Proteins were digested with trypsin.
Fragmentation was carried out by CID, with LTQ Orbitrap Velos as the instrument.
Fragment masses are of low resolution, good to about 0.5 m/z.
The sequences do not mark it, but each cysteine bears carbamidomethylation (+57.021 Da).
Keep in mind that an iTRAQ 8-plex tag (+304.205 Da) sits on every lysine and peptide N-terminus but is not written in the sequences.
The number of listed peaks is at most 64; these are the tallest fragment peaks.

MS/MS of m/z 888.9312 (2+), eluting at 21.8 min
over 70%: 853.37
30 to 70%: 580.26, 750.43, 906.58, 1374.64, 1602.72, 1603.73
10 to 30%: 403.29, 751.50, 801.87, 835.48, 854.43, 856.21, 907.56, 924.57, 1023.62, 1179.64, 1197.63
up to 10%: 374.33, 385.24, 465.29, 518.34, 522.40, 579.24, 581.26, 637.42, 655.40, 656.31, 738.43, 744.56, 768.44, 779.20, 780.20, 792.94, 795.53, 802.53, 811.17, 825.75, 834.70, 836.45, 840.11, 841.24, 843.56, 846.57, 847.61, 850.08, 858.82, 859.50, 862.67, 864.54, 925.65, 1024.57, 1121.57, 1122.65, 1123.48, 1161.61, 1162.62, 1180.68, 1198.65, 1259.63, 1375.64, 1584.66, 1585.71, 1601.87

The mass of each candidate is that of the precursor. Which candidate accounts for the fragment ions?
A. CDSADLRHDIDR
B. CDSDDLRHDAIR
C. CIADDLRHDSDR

CDSADLRHDIDR, candidate A.

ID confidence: very strong, 99%
Fragment annotation: 403.29 = y3, 518.34 = y4, 655.40 = y5, 924.57 = y7, 1197.63 = y10, 465.29 = b1, 580.26 = b2, 738.43 = b4, 853.37 = b5, 1122.65 = b7, 1259.63 = b8, 1374.64 = b9, 1602.72 = b11, 801.87 = b11(2+), 385.24 = y3-H2O, 637.42 = y5-H2O, 1179.64 = y10-H2O, 835.48 = b5-H2O, 1584.66 = b11-H2O, 581.26 = b2 iso1, 656.31 = y5 iso1, 836.45 = b5-H2O iso1, 854.43 = b5 iso1, 925.65 = y7 iso1, 1123.48 = b7 iso1, 1198.65 = y10 iso1, 1375.64 = b9 iso1, 1603.73 = b11 iso1